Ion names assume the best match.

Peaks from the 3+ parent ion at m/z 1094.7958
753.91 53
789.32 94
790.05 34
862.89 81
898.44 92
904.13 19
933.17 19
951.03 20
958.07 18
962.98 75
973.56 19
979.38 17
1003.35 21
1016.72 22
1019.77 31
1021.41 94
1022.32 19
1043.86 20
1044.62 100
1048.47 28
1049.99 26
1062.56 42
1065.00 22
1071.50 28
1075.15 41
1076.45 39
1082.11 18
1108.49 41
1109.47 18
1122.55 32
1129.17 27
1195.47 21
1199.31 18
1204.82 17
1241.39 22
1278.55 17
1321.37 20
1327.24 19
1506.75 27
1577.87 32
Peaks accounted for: y9 1021.41 | y10 +S 1108.49 | y11 +S 1195.47 | b6 1062.56 | b8 +TD 1278.55 | b10 +EV 1506.75 | b11 +A 1577.87 | b13^2+ +FA 898.44 | b14^2+ +E 962.98 | b15^2+ +Y 1044.62 | y9-18 1003.35 | b17-18^2+ 1122.55 | y9 isotope 1022.32 | y10 isotope 1109.47
Shortlist:
1. (tmt)-VYDYYETDEVAFAEYSSPC(cam)SSDDQNV: good, 90%
Chemical formula: C140[13C]4H201N30[15N]O55S | Mass error: -1.6 ppm | Share of listed intensity explained: 45% | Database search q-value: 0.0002 | Precursor neutral mass: 3281.366 Da

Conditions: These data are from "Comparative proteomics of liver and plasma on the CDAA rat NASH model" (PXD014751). The biological material was derived from Rattus norvegicus. Sample details: strain: Han Wistar (RjHan:WI); time: 12 weeks on diet; diet: CDAA and CSAA animals mixed in one TMT plex. The sample was digested using trypsin. The instrument was Orbitrap Fusion Lumos, and the fragmentation method was CID. Fragment tolerance: 0.5 m/z.